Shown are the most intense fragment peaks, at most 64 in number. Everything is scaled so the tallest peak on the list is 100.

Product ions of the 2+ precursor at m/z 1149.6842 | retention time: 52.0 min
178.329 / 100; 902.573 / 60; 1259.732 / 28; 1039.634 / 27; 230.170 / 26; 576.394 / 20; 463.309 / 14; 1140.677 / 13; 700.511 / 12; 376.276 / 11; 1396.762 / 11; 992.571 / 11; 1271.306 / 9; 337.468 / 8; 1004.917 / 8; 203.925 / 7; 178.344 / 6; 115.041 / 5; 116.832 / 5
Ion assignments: 376.276 = y1 +K[TMT6plex], 463.309 = y2 +S, 576.394 = y3 +L, 992.571 = y7, 1259.732 = y10 +PGI, 700.511 = b2 +[TMT6plex]-IK[TMT6plex], 902.573 = b4 +SD, 1039.634 = b5 +H, 1140.677 = precursor-H2O 2+, 230.170 = intact tag
Hits:
1. [TMT6plex]-IK[TMT6plex]SDHPGISITDLSK[TMT6plex]	firm, 99%
Modified residues: a TMT 6/10/11-plex tag on the N-terminus, a TMT 6/10/11-plex tag on K2 and a TMT 6/10/11-plex tag on K15
Elemental formula: C94[13C]12H179N22[15N]3O30
Precursor mass error: -1.1 ppm
Bonds covered: 7 of 14
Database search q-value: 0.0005
Taxon: Homo sapiens
Stretches of unproven order: I1-K2, S3-D4, P6-I8, S9-D12

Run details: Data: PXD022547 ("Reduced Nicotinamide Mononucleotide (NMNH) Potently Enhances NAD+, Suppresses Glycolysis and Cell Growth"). The sample under study is from Homo sapiens. Proteins extracted in 8 M urea, reduced, alkylated, trypsin digested 14 h, TMT sixplex labelled, pooled, desalted, HPLC fractionated; nano-LC-MS/MS on Orbitrap Fusion Lumos in data-dependent acquisition. Sample conditions: material: cultured cells. The sample was digested using trypsin. Tandem mass spectra were obtained on Orbitrap Fusion Lumos by means of HCD fragmentation.